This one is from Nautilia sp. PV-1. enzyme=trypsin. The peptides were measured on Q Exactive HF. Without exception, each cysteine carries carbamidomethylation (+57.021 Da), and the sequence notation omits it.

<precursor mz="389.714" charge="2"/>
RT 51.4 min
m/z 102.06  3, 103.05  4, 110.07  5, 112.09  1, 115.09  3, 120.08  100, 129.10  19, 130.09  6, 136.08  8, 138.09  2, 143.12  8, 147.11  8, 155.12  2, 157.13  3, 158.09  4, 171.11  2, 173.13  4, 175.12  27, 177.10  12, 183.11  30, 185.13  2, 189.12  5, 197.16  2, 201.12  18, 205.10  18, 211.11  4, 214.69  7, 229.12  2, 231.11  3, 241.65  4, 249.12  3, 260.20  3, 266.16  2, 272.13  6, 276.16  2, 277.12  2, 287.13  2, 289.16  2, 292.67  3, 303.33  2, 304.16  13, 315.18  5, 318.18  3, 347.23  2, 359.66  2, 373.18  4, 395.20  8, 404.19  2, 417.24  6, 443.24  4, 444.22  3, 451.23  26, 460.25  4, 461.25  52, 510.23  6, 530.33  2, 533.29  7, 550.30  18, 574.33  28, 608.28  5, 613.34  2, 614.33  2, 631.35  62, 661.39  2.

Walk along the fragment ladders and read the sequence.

Charge 2+ and m/z 389.714 put the neutral mass of the precursor at 777.413 Da.

y-ion ladder, read starting at the C-terminus, from H2O plus a proton (19.018):
y1 175.12: +156.10 = R
y2 289.16: +114.04 = N
y4 461.25: +172.09 = a gap (could be A + T, in either order)
y5 574.33: +113.08 = L/I
y6 631.35: +57.02 = G
Last y ion to whole peptide (MH+): 147.07 = F

For the b series, read from the N-terminus and start from a proton (1.007):
b2 205.10: +204.09 = a gap (could be F + G, in either order)
b3 318.18: +113.08 = L/I

So far the sequence reads FGL{172.09}NR, with masses in place of the unread parts. L stands for leucine or isoleucine, which have the same mass.

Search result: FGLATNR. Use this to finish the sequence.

Gap 172.09 -> AT (172.085)
The whole peptide comes to 777.413 Da, against 777.413 measured.

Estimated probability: 98%
Labelled peaks: 120.08: F immonium | 631.35: y6+ | 461.25: y4+ | 574.33: y5+ | 175.12: y1+ | 205.10: b2+ | 177.10: a2+ | 143.12: internal-GL-CO | 272.13: y2-NH3+ | 443.24: y4-H2O+ | 373.18: y3-NH3+ | 158.09: y1-NH3+ | 318.18: b3+ | 157.13: internal-LA-CO | 444.22: y4-NH3+ | 289.16: y2+ | 287.13: internal-ATN | 171.11: internal-GL | 613.34: y6-H2O+ | 614.33: y6-NH3+ | 185.13: internal-LA | 112.09: R-NH3 immonium